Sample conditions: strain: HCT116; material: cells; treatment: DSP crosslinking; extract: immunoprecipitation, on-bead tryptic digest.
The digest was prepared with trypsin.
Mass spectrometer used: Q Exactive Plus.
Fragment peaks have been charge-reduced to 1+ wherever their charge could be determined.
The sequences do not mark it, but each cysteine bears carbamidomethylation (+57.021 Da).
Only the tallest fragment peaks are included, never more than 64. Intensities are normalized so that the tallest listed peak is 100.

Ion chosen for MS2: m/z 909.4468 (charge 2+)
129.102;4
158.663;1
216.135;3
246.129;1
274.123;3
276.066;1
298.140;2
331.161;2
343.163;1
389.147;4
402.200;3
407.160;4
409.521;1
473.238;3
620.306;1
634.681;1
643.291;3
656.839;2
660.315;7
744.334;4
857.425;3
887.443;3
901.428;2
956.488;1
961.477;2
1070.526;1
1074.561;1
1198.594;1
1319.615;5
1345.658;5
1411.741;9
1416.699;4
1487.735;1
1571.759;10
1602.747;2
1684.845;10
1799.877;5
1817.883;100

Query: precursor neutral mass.
The neutral mass is 1816.879 Da, from (m/z − 1.00728) × 2.

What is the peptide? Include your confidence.
SKDAAFQNVLTHVCLD
Match confidence: very strong, 99%
Also possible: none

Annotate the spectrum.
| m/z | ion |
|---|---|
| 1817.883 | prec |
| 1571.759 | b14 |
| 1684.845 | b15 |
| 1411.741 | b13 |
| 1345.658 | y11 |
| 407.160 | y3 |
| 1416.699 | y12 |
| 744.334 | y6 |
| 389.147 | y3-18 |
| 216.135 | b2 |
| 857.425 | y7 |
| 473.238 | b5 |
| 402.200 | b4 |
| 643.291 | y5 |
| 1602.747 | y14 |
| 961.477 | b9 |
| 656.839 | b12(2+) |
| 331.161 | b3 |
| 620.306 | b6 |
| 1198.594 | y10 |
| 1074.561 | b10 |
| 1070.526 | y9 |
| 956.488 | y8 |
| 1487.735 | y13 |

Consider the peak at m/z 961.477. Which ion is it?
Assignment for m/z 961.477: b9, i.e. the first 9 residues (SKDAAFQNV), charge 1+.

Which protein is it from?
Outer mitochondrial transmembrane helix translocase (ATAD1, Q8NBU5), residues 346 to 361.

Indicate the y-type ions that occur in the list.
y3, y5, y6, y7, y8, y9, y10, y11, y12, y13 and y14.